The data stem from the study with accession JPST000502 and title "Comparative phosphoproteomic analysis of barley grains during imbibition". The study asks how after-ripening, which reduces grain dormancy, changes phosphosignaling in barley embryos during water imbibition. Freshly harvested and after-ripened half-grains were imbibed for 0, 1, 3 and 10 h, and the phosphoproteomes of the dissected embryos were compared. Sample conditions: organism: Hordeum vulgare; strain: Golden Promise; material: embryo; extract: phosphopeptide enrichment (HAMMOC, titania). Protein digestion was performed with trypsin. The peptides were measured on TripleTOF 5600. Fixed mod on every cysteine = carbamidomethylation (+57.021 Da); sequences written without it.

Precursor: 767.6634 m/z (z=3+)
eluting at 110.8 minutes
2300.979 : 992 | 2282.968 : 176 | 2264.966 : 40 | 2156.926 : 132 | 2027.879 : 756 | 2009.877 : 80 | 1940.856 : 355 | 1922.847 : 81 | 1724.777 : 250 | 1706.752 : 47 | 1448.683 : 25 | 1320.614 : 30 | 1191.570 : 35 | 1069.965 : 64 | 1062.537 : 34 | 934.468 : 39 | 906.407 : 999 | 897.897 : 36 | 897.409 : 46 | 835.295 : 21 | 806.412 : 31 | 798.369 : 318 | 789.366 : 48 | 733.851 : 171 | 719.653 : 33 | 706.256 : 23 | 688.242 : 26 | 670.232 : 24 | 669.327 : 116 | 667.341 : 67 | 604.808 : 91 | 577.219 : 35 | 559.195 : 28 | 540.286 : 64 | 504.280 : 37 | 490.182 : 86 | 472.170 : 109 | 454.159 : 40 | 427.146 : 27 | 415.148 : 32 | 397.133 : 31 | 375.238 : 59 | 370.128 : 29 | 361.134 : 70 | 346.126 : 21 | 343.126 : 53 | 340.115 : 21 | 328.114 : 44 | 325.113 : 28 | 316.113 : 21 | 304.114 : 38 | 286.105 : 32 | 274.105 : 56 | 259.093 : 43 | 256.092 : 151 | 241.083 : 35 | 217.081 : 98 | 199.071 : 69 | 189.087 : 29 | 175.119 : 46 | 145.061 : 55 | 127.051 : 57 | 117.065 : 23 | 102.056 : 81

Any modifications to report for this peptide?
The answer is no.

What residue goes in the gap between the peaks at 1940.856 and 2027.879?
Observed difference: 87.023. Matching residue: serine (S). Residue mass: 87.032.

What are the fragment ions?
imm. E = 102.056 | a2+ = 117.065 | b2-H2O+ = 127.051 | b2+ = 145.061 | y1+ = 175.119 | int SE-CO = 189.087 | int SE-H2O = 199.071 | int SE = 217.081 | int EE-H2O = 241.083 | b3-H2O+ = 256.092 | int EE = 259.093 | b3+ = 274.105 | int SES-H2O = 286.105 | int SES = 304.114 | int ESE-H2O = 328.114 | b4-H2O+ = 343.126 | int ESE = 346.126 | b4+ = 361.134 | y3+ = 375.238 | b5-H2O+ = 472.170 | b5+ = 490.182 | y4+ = 504.280 | y8++ = 540.286 | b6-H2O+ = 559.195 | b6+ = 577.219 | y9++ = 604.808 | y5+ = 667.341 | y10++ = 669.327 | b7-H2O+ = 688.242 | b7+ = 706.256 | y17+++ = 719.653 | y11++ = 733.851 | y12-H2O++ = 789.366 | y12++ = 798.369 | y6-NH3+ = 806.412 | b8+ = 835.295 | y14-H2O++ = 897.409 | y14-NH3++ = 897.897 | y14++ = 906.407 | y7-NH3+ = 934.468 | y8-NH3+ = 1062.537 | y17-H2O++ = 1069.965 | y9-NH3+ = 1191.570 | y10-NH3+ = 1320.614 | y11-H2O+ = 1448.683 | y13-H2O+ = 1706.752 | y13+ = 1724.777 | y15-H2O+ = 1922.847 | y15+ = 1940.856 | y16-H2O+ = 2009.877 | y16+ = 2027.879 | y17+ = 2156.926 | precursor+ = 2300.979

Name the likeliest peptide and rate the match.
GSESESEEEEEQQRYETVR
Reliability: 0.99